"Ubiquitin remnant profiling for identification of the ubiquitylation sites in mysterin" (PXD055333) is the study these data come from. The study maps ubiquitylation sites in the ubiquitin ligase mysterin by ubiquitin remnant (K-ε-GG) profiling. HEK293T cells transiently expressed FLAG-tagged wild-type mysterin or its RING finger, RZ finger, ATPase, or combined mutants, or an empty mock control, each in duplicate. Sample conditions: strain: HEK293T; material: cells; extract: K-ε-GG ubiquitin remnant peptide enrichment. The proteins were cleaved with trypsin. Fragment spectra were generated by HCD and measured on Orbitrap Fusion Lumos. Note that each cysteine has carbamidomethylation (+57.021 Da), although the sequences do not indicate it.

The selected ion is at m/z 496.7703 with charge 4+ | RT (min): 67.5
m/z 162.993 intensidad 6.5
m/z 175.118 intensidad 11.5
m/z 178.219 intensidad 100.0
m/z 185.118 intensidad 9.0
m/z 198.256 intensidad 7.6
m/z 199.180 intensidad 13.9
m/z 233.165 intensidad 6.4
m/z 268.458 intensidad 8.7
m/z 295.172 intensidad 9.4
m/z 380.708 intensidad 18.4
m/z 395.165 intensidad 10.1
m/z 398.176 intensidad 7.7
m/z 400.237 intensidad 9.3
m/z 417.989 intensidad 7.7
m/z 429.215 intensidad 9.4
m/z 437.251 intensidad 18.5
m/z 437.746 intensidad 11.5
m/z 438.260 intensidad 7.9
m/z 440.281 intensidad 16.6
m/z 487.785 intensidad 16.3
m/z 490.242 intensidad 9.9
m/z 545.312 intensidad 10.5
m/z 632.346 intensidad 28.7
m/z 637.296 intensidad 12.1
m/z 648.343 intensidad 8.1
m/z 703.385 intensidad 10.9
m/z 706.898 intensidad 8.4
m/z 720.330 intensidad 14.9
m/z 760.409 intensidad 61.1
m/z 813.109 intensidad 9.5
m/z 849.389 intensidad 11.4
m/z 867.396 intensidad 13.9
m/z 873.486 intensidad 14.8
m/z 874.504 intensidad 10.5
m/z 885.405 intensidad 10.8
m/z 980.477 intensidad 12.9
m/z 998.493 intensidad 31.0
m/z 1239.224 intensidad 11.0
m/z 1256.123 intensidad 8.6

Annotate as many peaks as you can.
{"y1": 175.118, "y6 2+": 380.708, "b3": 395.165, "y2-NH3": 400.237, "y7 2+": 437.251, "b4-H2O": 490.242, "y3": 545.312, "y4": 632.346, "b5": 637.296, "y5": 703.385, "b6-H2O": 720.330, "y6": 760.409, "b7-H2O": 867.396, "y7": 873.486, "b7": 885.405, "b8-H2O": 980.477, "b8": 998.493}

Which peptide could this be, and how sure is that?
1) EQHIETFLILGASQK(gg)R (near certain, 99%)

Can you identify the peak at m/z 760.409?
The ion observed at m/z 760.409 is y6. It represents the last 6 residues (GASQKR), charge 1+.

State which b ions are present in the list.
b3, b5, b7 and b8.